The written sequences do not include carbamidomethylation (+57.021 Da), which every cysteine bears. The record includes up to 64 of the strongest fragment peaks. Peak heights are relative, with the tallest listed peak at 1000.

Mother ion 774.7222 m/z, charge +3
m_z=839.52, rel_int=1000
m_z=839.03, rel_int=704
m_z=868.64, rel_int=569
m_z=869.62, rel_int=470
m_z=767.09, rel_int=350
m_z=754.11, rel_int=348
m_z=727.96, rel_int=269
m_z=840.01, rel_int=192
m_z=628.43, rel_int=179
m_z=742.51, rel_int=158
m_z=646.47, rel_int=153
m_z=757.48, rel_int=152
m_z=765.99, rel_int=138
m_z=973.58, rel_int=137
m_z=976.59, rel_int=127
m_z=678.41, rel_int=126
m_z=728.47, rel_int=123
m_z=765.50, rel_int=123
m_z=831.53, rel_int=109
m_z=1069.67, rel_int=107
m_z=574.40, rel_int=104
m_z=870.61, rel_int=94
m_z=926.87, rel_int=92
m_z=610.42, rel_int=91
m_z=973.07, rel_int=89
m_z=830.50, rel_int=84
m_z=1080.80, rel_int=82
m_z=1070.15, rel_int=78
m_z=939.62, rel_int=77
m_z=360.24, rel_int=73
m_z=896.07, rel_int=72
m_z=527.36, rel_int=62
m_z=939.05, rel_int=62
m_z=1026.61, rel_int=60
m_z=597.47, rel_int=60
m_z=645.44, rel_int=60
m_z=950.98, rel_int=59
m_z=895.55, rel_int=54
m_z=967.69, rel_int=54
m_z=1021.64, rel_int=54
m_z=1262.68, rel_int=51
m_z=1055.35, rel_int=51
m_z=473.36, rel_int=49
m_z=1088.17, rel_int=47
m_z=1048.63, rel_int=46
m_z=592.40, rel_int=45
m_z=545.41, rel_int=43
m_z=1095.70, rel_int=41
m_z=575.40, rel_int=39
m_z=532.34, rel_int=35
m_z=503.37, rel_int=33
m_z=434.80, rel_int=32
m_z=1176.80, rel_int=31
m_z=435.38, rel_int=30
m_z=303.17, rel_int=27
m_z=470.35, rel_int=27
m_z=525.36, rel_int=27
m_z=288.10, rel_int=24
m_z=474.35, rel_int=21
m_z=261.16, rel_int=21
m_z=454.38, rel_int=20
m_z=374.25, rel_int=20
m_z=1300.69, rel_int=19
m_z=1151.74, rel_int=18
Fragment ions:
839.03,y15(2+)
628.43,b7-18 or y6-17
646.47,b7
976.59,y8-18
831.53,y7
574.40,y5
973.07,b19-18(2+)
360.24,y3
939.05,y17(2+)
645.44,y6
895.55,y16(2+)
1262.68,y11-18
473.36,y4
575.40,y5+i
303.17,y2
474.35,y4+i
Proposed peptides:
1. ATVSSSLPPMAQASYWATIGQR | 90%
Molecular formula: C102H160N28O32S | Calculated mass: 2321.1474 Da | Bond coverage: 9 of 21 | From protein: Thioredoxin-like fold domain-containing protein (BAE27_01835, A0A1E7YQX8) | Protein's organism: Acidithiobacillus caldus | Measured neutral mass: 2321.145 Da | Termini: one end was not made by the enzyme

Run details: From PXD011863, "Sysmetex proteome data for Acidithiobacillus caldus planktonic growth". Taxon: Acidithiobacillus caldus. Recorded for this sample: material: planktonic cells. The protease used was trypsin. Mass spectrometer: LTQ Orbitrap Elite. The fragment scans are low resolution (about ±0.5 m/z).